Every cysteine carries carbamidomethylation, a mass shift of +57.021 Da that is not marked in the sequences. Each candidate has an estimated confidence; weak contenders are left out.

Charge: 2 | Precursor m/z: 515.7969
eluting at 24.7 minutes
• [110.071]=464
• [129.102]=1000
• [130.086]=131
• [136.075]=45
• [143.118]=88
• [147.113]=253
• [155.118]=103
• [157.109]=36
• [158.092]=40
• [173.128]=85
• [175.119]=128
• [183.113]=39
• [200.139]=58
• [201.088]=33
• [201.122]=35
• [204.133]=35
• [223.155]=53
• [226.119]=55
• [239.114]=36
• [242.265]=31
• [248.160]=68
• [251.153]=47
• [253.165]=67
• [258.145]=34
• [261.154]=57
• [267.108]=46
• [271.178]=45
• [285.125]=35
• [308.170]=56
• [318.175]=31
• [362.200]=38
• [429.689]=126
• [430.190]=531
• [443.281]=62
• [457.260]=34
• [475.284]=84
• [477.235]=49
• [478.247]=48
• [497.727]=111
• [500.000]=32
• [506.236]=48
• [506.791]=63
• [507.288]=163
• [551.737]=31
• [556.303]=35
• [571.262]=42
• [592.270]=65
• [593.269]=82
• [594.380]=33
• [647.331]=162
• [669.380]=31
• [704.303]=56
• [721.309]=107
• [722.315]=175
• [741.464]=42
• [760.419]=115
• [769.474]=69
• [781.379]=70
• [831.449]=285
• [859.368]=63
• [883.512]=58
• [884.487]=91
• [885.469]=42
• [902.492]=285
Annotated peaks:
147.113 y1
248.160 y2
362.200 y3
475.284 y4
647.331 y6
760.419 y7
831.449 y8
902.492 y9
200.139 b2
271.178 b3
556.303 b6
669.380 b7
884.487 b9
129.102 y1-18
130.086 y1-17
885.469 y9-17
183.113 b2-17
253.165 b3-18
506.791 prec-18(2+)
507.288 prec-17(2+)
Top candidate: KAAIGDINTK (99%)
Modified residues: none
Molecular formula: C44H79N13O15
Monoisotopic mass: 1029.5819 Da
Precursor error: -2.5 ppm
Share of listed intensity explained: 47%
Backbone bonds with an ion: 8 of 9
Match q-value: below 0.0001
Protein: Structural maintenance of chromosomes protein (Smc4, A0A8C2MZE3)
Measured neutral mass: 1029.579 Da

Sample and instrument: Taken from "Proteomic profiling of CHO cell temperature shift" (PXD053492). The sample under study is from Cricetulus griseus. Sample conditions: strain: CHO-K1 (monoclonal antibody producing); material: cells; medium: SFM-II; treatment: temperature shift to 31 °C. Cleavage enzyme: trypsin. Acquisition: HCD on Orbitrap Eclipse.